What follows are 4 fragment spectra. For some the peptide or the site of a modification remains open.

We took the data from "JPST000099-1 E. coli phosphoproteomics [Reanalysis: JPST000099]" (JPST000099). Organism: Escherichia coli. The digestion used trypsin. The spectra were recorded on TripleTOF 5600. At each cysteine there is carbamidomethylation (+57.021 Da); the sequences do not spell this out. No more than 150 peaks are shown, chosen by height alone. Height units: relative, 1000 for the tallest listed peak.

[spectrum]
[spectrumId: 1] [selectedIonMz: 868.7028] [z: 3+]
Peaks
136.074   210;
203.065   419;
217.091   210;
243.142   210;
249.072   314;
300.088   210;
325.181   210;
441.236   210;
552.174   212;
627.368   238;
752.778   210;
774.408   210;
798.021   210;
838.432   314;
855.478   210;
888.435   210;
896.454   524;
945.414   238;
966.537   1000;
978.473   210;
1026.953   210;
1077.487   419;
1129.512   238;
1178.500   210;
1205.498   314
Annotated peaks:
966.537,b9-H3PO4
896.454,b17-H3PO4^2
203.065,DS internal
1077.487,b19^2
249.072,y2
838.432,b8-H3PO4
945.414,b17^2
1129.512,b21-H3PO4^2
552.174,y5
136.074,imm(Y)
243.142,GGK internal
441.236,b3
774.408,b15-H3PO4^2
1026.953,b18^2
1178.500,b21^2
Interpretation: RFHTLS[Phospho]GGKPQVEGAEDYTDSDD [55%] or RFHT[Phospho]LSGGKPQVEGAEDYTDSDD [35%]
Positional isomers that this scan does not fully resolve.

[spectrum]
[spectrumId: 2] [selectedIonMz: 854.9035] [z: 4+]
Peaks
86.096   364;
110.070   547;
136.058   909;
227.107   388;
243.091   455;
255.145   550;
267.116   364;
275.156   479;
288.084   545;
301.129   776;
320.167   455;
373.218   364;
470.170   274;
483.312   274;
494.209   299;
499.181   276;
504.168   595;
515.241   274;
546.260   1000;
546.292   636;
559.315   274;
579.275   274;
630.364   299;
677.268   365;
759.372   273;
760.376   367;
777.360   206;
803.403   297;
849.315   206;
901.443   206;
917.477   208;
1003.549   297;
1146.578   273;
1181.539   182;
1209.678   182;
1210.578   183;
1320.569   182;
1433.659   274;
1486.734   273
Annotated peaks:
546.260,b4
255.145,y2-NH3
110.070,imm(H)
320.167,b2
86.096,imm(L/I)
373.218,y3
630.364,y6
559.315,y5
759.372,b6
1320.569,y24-H2O^2
Interpretation: RYPEVNASIDGDDVVYHNYFDVSMAVSTPR [60%]

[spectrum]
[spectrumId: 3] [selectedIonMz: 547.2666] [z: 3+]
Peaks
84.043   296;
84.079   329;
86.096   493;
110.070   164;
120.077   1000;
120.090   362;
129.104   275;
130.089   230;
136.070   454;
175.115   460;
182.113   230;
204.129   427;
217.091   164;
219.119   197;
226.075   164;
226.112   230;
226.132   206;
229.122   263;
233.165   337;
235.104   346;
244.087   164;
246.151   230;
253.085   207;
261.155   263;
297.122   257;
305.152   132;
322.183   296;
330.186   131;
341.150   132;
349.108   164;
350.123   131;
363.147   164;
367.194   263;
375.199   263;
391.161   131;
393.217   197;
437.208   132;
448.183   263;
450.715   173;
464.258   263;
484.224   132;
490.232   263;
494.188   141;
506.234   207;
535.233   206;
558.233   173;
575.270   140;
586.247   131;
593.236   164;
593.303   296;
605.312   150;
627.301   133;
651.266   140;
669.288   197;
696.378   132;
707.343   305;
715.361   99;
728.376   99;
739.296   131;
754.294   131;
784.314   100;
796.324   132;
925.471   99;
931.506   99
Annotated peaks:
120.077,imm(F)
86.096,imm(L/I)
175.115,y1
233.165,a2
707.343,y6
84.043,imm(E-H2O)
593.303,y5
261.155,b2
375.199,b3
464.258,y4
490.232,b4
246.151,y2
393.217,y3
925.471,y8
Interpretation: FLNDPQAFNEAFAR [99%]
Calculated monoisotopic mass: 1638.7791 Da | Cleavages seen: 10 of 13

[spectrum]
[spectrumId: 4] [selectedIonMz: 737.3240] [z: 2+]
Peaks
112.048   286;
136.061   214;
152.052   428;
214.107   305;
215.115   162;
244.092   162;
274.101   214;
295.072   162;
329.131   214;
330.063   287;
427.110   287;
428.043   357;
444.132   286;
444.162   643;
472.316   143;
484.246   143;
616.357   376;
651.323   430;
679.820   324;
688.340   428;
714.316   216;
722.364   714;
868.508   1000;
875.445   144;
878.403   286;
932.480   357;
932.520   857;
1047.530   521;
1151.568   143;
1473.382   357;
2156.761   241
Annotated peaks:
722.364,y6
444.162,b4-H3PO4
1047.530,y9
651.323,y5
688.340,precursor-H3PO4^2
427.110,b3
329.131,b3-H3PO4
Interpretation: S[Phospho]MQDPIADM[Oxidation]LTR [90%]
Calculated monoisotopic mass: 1472.6041 Da | Cleavages seen: 3 of 11